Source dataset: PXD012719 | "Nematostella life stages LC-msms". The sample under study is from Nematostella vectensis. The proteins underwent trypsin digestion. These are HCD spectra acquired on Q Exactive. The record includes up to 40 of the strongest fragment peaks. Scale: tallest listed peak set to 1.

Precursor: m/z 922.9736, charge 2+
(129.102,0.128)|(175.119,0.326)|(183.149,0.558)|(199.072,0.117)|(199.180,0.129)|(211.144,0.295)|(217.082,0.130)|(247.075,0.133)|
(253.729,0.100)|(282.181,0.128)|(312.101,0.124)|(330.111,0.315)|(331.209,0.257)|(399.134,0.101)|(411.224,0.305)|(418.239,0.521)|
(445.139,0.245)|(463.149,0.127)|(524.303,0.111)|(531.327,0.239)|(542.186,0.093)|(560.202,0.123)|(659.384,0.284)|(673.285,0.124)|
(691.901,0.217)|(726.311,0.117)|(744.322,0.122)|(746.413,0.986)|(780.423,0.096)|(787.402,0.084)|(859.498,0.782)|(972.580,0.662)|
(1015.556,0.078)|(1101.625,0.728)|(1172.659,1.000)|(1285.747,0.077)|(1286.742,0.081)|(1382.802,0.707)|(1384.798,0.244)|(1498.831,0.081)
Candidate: ESMDPIAELLSQLSGVR (0.99)
Mods: none
Intensity explained: 89%
From protein: RING-type E3 ubiquitin transferase (NEMVEDRAFT_v1g189692, A7SGR5)
Taxon: Nematostella vectensis
Order not shown by the fragments: E1-S2, M3-D4, G15-V16
Assigned peaks:
(129.102,0.128) none|(175.119,0.326) y1|(183.149,0.558) int PI-CO|(199.072,0.117) b2-H2O|(199.180,0.129) none|(211.144,0.295) int PI|(217.082,0.130) b2|(247.075,0.133) int MD|
(253.729,0.100) none|(282.181,0.128) int PIA|(312.101,0.124) none|(330.111,0.315) b3-H2O|(331.209,0.257) y3|(399.134,0.101) none|(411.224,0.305) int PIAE|(418.239,0.521) y4|
(445.139,0.245) b4-H2O|(463.149,0.127) b4|(524.303,0.111) int PIAEL|(531.327,0.239) y5|(542.186,0.093) b5-H2O|(560.202,0.123) b5|(659.384,0.284) y6|(673.285,0.124) b6|
(691.901,0.217) y13++|(726.311,0.117) b7-H2O|(744.322,0.122) b7|(746.413,0.986) y7|(780.423,0.096) none|(787.402,0.084) none|(859.498,0.782) y8|(972.580,0.662) y9|
(1015.556,0.078) none|(1101.625,0.728) y10|(1172.659,1.000) y11|(1285.747,0.077) y12|(1286.742,0.081) y12 M+1|(1382.802,0.707) y13|(1384.798,0.244) none|(1498.831,0.081) none